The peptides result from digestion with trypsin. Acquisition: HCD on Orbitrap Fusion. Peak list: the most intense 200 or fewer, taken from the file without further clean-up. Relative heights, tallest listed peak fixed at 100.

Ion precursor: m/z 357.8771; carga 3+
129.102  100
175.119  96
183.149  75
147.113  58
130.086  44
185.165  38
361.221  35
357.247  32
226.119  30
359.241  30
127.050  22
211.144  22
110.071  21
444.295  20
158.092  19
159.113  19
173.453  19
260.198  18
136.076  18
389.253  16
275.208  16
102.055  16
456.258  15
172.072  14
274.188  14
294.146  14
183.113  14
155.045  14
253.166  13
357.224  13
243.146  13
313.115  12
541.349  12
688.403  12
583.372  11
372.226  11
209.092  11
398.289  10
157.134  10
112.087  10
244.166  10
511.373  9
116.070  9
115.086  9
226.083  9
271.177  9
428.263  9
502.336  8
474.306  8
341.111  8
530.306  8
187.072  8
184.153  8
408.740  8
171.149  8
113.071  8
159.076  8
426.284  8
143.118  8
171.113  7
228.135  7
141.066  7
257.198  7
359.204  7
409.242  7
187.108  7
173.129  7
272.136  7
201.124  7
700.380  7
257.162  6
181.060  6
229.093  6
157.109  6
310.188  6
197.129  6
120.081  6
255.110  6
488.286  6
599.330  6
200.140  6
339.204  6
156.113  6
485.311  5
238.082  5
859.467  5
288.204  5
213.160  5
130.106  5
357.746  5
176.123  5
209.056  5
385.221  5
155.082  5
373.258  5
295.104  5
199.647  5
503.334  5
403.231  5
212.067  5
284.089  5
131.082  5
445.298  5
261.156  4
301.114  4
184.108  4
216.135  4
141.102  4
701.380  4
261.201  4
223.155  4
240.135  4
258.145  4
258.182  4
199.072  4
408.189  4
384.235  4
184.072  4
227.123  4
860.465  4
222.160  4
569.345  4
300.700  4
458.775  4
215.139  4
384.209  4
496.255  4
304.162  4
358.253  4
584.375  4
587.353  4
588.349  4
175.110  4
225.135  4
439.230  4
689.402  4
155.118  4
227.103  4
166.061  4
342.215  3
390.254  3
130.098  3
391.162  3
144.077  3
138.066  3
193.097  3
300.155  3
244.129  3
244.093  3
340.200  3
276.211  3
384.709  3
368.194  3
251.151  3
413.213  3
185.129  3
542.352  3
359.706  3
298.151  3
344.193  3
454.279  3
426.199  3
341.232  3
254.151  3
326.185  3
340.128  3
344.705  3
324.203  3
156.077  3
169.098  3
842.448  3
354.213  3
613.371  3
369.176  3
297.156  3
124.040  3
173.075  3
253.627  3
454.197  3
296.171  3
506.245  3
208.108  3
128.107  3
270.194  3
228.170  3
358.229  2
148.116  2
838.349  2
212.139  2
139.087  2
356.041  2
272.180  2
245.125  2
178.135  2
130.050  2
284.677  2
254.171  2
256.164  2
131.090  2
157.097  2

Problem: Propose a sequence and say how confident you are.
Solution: VLGNGELNKK (very strong, 99%)

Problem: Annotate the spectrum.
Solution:
- imm E, 102.055
- y1-H2O, 129.102
- y1-NH3, 130.086
- y1, 147.113
- y1 isotope, 148.116
- a2, 185.165
- b2, 213.160
- y2-H2O, 257.198
- y2-NH3, 258.182
- y2, 275.208
- y2 isotope, 276.211
- y6 2+, 344.705
- y3-NH3, 372.226
- y3, 389.253
- y3 isotope, 390.254
- y4-NH3, 485.311
- y4, 502.336
- y5-H2O, 613.371
- y6, 688.403
- y6 isotope, 689.402
- y8-NH3, 842.448
- y8, 859.467
- y8 isotope, 860.465

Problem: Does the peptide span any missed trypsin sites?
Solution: The count is 1, after K9.

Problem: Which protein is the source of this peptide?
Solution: Large ribosomal subunit protein uL15 (rplO, Q8RIH5), residues 112 to 121.

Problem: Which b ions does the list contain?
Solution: b2.

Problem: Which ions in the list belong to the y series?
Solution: y1, y2, y3, y4, y6 and y8.